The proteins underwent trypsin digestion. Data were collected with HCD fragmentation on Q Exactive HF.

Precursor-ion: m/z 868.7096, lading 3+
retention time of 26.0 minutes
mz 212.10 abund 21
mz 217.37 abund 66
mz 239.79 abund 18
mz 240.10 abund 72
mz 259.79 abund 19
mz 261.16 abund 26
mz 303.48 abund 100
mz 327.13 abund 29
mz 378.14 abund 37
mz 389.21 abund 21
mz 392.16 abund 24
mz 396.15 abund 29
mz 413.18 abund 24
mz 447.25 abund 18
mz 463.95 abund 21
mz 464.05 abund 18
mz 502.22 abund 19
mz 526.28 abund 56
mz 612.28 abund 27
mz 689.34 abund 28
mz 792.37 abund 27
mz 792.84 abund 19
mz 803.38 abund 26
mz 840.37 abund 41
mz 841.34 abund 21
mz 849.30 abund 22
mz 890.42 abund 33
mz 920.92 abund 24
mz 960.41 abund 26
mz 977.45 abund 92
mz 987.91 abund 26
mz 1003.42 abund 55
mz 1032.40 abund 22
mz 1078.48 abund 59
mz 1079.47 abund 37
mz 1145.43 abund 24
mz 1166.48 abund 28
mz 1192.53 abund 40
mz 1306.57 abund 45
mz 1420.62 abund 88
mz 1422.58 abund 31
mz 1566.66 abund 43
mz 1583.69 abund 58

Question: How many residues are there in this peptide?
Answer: Residue count: 22.

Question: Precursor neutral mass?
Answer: Using (m/z − 1.00728) × 3, the mass is 2603.107 Da.

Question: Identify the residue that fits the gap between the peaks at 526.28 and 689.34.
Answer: The two peaks differ by 163.06; this matches tyrosine (Y), residue mass 163.06.

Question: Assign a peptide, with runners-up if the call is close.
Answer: QQSSAQNNYYNNNTSSNYHQNK [0.99]

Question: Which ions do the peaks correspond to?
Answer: b2-NH3 240.10; y2 261.16; b3-NH3 327.13; y3 389.21; int(NNY) 392.16; b4-H2O 413.18; b5 502.22; y4 526.28; b6-H2O 612.28; y5 689.34; y6 803.38; b8-H2O 840.37; b8-NH3 841.34; y7 890.42; y8-NH3 960.41; y8 977.45; y16++ 987.91; b9-H2O 1003.42; y9 1078.48; b10-H2O 1166.48; y10 1192.53; y11 1306.57; y12 1420.62; y13-NH3 1566.66; y13 1583.69